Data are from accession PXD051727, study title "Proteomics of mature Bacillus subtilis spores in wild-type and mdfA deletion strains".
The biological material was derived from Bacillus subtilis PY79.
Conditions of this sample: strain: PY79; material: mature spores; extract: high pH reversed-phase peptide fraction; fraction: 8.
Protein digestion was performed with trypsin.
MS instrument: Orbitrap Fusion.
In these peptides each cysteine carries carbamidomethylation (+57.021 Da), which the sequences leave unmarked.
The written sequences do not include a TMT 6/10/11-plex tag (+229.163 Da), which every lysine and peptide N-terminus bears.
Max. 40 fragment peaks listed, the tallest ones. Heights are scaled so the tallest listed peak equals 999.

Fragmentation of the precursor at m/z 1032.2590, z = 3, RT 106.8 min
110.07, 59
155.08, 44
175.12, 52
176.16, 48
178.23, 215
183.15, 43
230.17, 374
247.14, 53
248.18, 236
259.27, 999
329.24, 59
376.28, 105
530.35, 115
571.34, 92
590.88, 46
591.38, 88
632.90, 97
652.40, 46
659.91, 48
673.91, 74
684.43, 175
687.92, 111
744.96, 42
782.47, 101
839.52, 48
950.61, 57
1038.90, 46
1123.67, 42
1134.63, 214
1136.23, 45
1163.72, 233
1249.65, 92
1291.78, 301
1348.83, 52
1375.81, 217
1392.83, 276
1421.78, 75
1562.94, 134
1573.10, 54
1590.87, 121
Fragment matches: 175.12: y1; 1134.63: y10; 1249.65: y11; 329.24: b1; 950.61: b4; 1163.72: b6; 1291.78: b7; 1392.83: b8; 1562.94: b10; 1375.81: b8-NH3; 687.92: b8-H2O^2; 230.17: tag ion
Suggested sequence: VKYTVNQTIGLAVDSVNIYVQGVR - 0.90
Mass error: -1.3 ppm
Explained intensity: 40%
Bond coverage: 9 of 23
Organism: Bacillus subtilis
Order not fixed by the main ion series: K2-T4, V5-N6, I9-G10, L11-V13, S15-V23